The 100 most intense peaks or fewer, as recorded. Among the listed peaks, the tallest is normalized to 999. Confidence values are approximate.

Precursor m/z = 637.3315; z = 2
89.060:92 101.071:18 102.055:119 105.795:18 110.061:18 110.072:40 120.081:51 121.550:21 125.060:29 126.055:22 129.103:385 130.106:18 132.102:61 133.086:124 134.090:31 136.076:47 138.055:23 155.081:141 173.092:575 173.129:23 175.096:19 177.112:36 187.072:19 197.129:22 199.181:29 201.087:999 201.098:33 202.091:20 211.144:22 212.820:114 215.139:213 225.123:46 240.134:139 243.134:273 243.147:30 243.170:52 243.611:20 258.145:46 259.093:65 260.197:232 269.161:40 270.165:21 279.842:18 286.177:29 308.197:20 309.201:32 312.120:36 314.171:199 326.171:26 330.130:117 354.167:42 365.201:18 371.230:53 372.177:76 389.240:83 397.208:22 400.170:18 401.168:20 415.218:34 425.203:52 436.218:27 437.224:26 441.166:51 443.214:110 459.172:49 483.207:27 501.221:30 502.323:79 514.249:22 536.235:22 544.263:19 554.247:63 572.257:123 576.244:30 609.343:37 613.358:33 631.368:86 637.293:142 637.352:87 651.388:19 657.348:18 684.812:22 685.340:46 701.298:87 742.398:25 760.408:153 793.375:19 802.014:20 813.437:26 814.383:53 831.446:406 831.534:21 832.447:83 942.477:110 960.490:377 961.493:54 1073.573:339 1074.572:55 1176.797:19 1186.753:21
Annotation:
- 132.102: y1 +L
- 260.197: y2 +K
- 389.240: y3 +E
- 502.323: y4 +L
- 631.368: y5 +E
- 760.408: y6 +E
- 831.446: y7 +A
- 960.490: y8 +E
- 1073.573: y9 +L
- 201.087: b2 +AE
- 314.171: b3 +L
- 443.214: b4 +E
- 514.249: b5 +A
- 243.170: y2-NH3
- 371.230: y3-H2O
- 613.358: y5-H2O
- 742.398: y6-H2O
- 813.437: y7-H2O
- 942.477: y8-H2O
- 425.203: b4-H2O
- 173.092: a2
- 286.177: a3
- 415.218: a4
- 215.139: int EL-CO
- 225.123: int EL-H2O
- 240.134: int EK-H2O
- 243.134: int EL
- 258.145: int EK
- 259.093: int EE
- 312.120: int EAE-H2O
- 330.130: int EAE
- 354.167: int ELE-H2O
- 372.177: int ELE
- 459.172: int EAEE
- 501.221: int EELE
- 102.055: imm E
- 202.091: b2 M+1
- 832.447: y7 M+1
- 961.493: y8 M+1
- 1074.572: y9 M+1
Candidate peptides:
- AELEAEELEKL - very strong
Modifications: none | Formula: C55H92N12O22 | Calculated monoisotopic mass: 1272.6449 Da | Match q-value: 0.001 | Protein match: Targeting protein for Xklp2 (TPX2, Q9ULW0) | Neutral mass: 1272.648 Da

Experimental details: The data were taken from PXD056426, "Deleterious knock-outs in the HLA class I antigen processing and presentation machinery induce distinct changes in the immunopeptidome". Origin (species): Homo sapiens. Recorded for this sample: strain: HAP1; material: cultured cells; extract: HLA class I immunopeptides (W6/32 immunoprecipitation). Enzyme field: none; sample not digested. Fragmentation was carried out by HCD, with Q Exactive HF as the instrument.